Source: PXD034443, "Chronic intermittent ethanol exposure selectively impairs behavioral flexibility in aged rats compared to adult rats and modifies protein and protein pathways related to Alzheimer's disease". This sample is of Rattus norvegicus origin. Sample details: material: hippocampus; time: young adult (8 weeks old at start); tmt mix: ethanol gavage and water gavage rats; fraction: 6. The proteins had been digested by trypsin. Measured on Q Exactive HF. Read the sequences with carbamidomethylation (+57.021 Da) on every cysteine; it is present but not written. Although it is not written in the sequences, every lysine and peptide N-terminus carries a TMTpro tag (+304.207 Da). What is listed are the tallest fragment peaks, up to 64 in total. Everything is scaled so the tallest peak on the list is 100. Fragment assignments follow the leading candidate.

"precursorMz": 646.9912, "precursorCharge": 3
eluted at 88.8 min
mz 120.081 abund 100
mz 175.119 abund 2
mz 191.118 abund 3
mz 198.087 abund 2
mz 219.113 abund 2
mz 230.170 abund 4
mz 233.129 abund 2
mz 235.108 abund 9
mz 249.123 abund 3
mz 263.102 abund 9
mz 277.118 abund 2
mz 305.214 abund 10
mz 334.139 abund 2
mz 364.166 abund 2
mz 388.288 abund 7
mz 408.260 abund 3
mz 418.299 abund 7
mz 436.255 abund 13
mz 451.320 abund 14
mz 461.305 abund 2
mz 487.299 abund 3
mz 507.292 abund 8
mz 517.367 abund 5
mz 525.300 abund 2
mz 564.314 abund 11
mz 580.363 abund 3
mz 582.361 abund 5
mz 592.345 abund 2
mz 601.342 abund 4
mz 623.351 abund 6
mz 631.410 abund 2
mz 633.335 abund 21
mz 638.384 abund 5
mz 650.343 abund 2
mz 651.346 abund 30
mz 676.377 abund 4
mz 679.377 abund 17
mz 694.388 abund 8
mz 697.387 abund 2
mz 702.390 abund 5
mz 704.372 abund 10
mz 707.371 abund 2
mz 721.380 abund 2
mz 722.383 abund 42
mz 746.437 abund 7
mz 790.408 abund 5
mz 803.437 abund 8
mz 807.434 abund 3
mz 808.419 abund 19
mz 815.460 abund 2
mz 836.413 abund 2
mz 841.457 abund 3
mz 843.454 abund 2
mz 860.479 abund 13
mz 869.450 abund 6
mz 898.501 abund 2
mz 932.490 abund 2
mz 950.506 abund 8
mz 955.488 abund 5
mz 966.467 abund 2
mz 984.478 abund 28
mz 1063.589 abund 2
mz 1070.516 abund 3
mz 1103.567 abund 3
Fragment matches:
m/z 451.32: y1+ +K
m/z 582.36: y2+ +M
m/z 679.38: y3+ +N[Ammonia-loss]
m/z 808.42: y4+ +E
m/z 955.49: y5+ +F
m/z 1070.52: y6+ +D
m/z 436.26: b1+ +M
m/z 507.29: b2+ +A
m/z 564.31: b3+ +G
m/z 651.35: b4+ +S
m/z 722.38: b5+ +A
m/z 869.45: b6+ +F
m/z 984.48: b7+ +D
m/z 790.41: y4-H2O+
m/z 633.34: b4-H2O+
m/z 704.37: b5-H2O+
m/z 966.47: b7-H2O+
m/z 408.26: a1+
m/z 623.35: a4+
m/z 694.39: a5+
m/z 841.46: a6+
m/z 191.12: internal-AF-CO
m/z 219.11: internal-AF
m/z 235.11: internal-FD-CO
m/z 249.12: internal-FE-CO
m/z 263.10: internal-FD
m/z 277.12: internal-FE
m/z 334.14: internal-AFD
m/z 120.08: immonium F
m/z 305.21: tag ion
Candidate: MAGSAFDFEN[Ammonia-loss]MK (medium)